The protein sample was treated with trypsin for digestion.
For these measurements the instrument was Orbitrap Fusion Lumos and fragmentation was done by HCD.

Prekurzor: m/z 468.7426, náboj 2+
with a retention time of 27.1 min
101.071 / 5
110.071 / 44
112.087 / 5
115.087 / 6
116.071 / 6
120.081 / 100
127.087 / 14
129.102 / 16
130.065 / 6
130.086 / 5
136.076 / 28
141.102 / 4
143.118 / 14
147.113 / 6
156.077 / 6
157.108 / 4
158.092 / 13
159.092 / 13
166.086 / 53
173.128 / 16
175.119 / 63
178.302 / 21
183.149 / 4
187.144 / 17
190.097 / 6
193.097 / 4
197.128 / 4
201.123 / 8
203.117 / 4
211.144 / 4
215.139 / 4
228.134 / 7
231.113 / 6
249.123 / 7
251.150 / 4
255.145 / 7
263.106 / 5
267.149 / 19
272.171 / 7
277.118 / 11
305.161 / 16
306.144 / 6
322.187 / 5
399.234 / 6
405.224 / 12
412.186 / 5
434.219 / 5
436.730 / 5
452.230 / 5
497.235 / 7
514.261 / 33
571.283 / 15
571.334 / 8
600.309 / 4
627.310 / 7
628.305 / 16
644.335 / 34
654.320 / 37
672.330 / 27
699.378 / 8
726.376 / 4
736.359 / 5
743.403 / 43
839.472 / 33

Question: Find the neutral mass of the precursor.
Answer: Multiplying (m/z − 1.00728) by 2 gives a neutral mass of 935.471 Da.

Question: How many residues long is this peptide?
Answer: Length: 8 residues.

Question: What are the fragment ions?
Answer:
* 120.081 = immonium F
* 166.086 = y1
* 654.320 = b6-H2O
* 644.335 = a6
* 514.261 = b4
* 672.330 = b6
* 571.283 = b5
* 497.235 = b4-NH3
* 249.123 = b4-NH3++
* 399.234 = b3
* 112.087 = immonium R-NH3

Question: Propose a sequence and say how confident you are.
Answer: RLEDGTVF, 0.98

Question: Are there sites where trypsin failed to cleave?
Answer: The peptide has 1, after R1.

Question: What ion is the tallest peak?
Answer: m/z 120.081 = immonium F; the immonium ion of phenylalanine.

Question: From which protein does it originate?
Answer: Uncharacterized protein (O3P69_006335, A0AAW0U1Y2), residues 56 to 63.